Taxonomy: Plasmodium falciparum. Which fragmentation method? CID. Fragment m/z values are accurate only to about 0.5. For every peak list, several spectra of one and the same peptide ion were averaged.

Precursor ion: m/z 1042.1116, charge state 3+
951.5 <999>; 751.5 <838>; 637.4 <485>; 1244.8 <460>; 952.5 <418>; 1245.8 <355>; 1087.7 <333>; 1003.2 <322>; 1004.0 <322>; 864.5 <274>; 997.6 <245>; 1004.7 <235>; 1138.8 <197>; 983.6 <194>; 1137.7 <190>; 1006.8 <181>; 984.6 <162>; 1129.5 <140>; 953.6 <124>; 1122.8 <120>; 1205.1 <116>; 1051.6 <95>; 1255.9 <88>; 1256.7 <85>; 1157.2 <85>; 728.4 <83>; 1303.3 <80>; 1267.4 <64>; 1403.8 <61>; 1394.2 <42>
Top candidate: DRNVEINYDS(+79.97)DIDDENSVSINPSMFR
Confidence: 60%
Alternatives: DRNVEINY(+79.97)DSDIDDENSVSINPSMFR (confidence 15%); DRNVEINYDSDIDDENS(+79.97)VSINPSMFR (confidence 15%)
Labelled peaks for the leading candidate: {"y5": 637.4, "y6": 751.5, "y7": 864.5, "y8": 951.5, "y8 M+1": 952.5, "b18²⁺": 1087.7, "y10": 1137.7, "b20-H3PO4²⁺": 1138.8, "b21²⁺": 1244.8, "y21²⁺": 1255.9}